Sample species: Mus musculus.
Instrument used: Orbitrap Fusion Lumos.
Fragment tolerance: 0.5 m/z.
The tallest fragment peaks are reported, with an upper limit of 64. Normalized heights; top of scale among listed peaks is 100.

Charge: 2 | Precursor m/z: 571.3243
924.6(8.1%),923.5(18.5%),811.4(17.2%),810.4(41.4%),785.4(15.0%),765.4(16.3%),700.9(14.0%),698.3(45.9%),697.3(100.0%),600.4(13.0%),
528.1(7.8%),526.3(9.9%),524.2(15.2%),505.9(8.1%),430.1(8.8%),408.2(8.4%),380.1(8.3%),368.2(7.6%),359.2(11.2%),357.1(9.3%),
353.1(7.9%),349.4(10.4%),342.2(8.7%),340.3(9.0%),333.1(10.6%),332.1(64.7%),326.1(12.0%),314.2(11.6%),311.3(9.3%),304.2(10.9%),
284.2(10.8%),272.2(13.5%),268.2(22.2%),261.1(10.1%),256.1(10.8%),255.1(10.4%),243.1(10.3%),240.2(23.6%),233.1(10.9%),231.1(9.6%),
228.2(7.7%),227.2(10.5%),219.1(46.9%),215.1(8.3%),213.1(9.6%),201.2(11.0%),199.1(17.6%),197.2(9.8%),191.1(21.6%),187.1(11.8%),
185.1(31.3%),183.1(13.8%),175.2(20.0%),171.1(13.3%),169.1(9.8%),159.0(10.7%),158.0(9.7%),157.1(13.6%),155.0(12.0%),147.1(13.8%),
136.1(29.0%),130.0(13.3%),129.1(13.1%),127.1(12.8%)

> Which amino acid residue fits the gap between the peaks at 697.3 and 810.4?
A difference of 113.1 is observed; it matches leucine or isoleucine (L/I), residue mass 113.1.

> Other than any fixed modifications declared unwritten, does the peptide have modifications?
Yes. Modification entry: oxidation on M1.

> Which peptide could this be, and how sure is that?
M[Oxidation]AILPGLASPR (0.99)

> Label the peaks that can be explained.
157.1 (y1-H2O) | 175.2 (y1) | 191.1 (a2) | 219.1 (b2) | 255.1 (y2-NH3) | 272.2 (y2) | 304.2 (a3) | 314.2 (b3-H2O) | 332.1 (b3) | 342.2 (y3-NH3) | 349.4 (y7²⁺) | 359.2 (y3) | 524.2 (b5-H2O) | 526.3 (y5-NH3) | 600.4 (y6) | 697.3 (y7) | 698.3 (y7 isotope) | 765.4 (b8-H2O) | 810.4 (y8) | 811.4 (y8 isotope) | 923.5 (y9) | 924.6 (y9 isotope)

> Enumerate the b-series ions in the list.
b2 and b3.